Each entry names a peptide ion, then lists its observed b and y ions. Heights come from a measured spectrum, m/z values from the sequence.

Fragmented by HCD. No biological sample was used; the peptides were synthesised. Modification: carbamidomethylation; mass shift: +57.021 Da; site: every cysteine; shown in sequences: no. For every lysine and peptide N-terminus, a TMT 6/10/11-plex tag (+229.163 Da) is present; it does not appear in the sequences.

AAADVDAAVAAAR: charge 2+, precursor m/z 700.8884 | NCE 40
629.373 (100.0) [y7]
301.207 (91.0) [b1]
843.441 (88.0) [b7]
772.404 (79.0) [b6]
175.119 (50.0) [y1]
372.244 (49.0) [b2]
558.308 (45.0) [b4]
914.478 (43.0) [b8]
1100.569 (19.0) [y12]
1029.532 (18.0) [y11]
657.377 (16.0) [b5]
246.156 (14.0) [y2]
1013.547 (14.0) [b9]
388.230 (13.0) [y4]
443.282 (12.0) [b3]
744.400 (12.0) [y8]
1226.658 (11.0) [b12]
317.193 (10.0) [y3]
958.495 (10.0) [y10]
1084.584 (7.0) [b10]

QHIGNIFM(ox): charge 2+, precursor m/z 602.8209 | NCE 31
390.222 (100.0) [b5^2]
446.764 (57.0) [b6^2]
779.436 (53.0) [b5]
313.122 (42.0) [y2]
892.520 (40.0) [b6]
495.288 (34.0) [b2]
166.053 (26.0) [y1]
608.372 (20.0) [b3]
520.298 (13.0) [b7^2]
1039.589 (12.0) [b7]
333.200 (11.0) [b4^2]
665.393 (9.0) [b4]
358.229 (6.0) [b1]
426.206 (2.0) [y3]

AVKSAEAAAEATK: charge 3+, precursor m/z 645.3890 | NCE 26
629.382 (100.0) [b9^2]
593.863 (93.0) [b8^2]
693.903 (77.0) [b10^2]
548.361 (51.0) [y3]
558.345 (50.0) [b7^2]
729.422 (50.0) [b11^2]
677.403 (47.0) [y4]
477.323 (44.0) [y2]
748.440 (32.0) [y5]
522.826 (31.0) [b6^2]
376.276 (25.0) [y1]
779.946 (21.0) [b12^2]
819.477 (15.0) [y6]
379.270 (12.0) [b3^2]
890.514 (12.0) [y7]
458.305 (8.0) [b5^2]
422.786 (4.0) [b4^2]
1177.626 (2.0) [y10]
374.724 (1.0) [y5^2]

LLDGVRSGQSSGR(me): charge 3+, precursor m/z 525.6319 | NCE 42
502.765 (100.0) [y10^2]
571.365 (39.0) [b3]
628.387 (27.0) [b4]
692.332 (25.0) [y7]
189.135 (24.0) [y1]
343.254 (20.0) [b1]
420.220 (15.0) [y4]
605.300 (15.0) [y6]
456.338 (12.0) [b2]
616.821 (8.0) [y12^2]
333.188 (7.0) [y3]
727.455 (6.0) [b5]
442.282 (5.0) [b6^2]
246.156 (4.0) [y2]
548.279 (4.0) [y5]
560.279 (4.0) [y11^2]
578.338 (4.0) [b9^2]
424.720 (3.0) [y8^2]
665.370 (3.0) [b11^2]
693.881 (3.0) [b12^2]
474.254 (2.0) [y9^2]
514.309 (2.0) [b8^2]
621.854 (2.0) [b10^2]

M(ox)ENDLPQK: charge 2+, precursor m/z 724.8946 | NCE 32
714.471 (100.0) [y4]
601.387 (86.0) [y3]
735.318 (54.0) [b4]
848.402 (28.0) [b5]
376.276 (25.0) [y1]
943.541 (15.0) [y6]
1072.584 (14.0) [y7]
377.206 (10.0) [b1]
506.248 (8.0) [b2]
829.498 (8.0) [y5]
504.334 (6.0) [y2]
620.291 (3.0) [b3]